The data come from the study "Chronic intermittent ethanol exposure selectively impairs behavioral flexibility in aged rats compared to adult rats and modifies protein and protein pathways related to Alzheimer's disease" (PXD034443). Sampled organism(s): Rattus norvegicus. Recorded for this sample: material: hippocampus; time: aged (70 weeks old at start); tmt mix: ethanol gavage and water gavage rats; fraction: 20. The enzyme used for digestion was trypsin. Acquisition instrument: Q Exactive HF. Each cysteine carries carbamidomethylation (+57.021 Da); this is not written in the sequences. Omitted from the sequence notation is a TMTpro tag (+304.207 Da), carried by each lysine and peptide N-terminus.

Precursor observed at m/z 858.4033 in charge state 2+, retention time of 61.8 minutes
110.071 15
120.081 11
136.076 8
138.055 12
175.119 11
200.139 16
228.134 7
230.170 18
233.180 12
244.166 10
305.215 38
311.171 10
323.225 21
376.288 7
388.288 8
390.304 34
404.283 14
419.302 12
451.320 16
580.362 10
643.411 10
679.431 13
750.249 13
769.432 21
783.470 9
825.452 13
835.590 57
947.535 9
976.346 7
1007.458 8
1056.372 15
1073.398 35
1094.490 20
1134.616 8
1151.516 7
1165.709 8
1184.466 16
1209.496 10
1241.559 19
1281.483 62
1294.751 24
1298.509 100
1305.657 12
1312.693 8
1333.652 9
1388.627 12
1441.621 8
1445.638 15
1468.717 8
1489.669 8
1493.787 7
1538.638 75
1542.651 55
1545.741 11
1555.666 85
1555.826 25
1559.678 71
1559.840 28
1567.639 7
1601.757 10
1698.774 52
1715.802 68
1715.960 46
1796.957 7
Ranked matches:
  LPQPPEGQCYSN and a sodium ion in place of a proton (+21.982 Da), position not fixed by the fragments | 40%
Peak assignments:
m/z 976.35: y8
m/z 1073.40: y9
m/z 1298.51: y11
m/z 643.41: b3
m/z 1333.65: b9
m/z 1056.37: y9-17
m/z 1281.48: y11-17
m/z 390.30: a1
m/z 1305.66: a9
m/z 1715.80: precursor
m/z 136.08: immonium Y
m/z 305.22: intact tag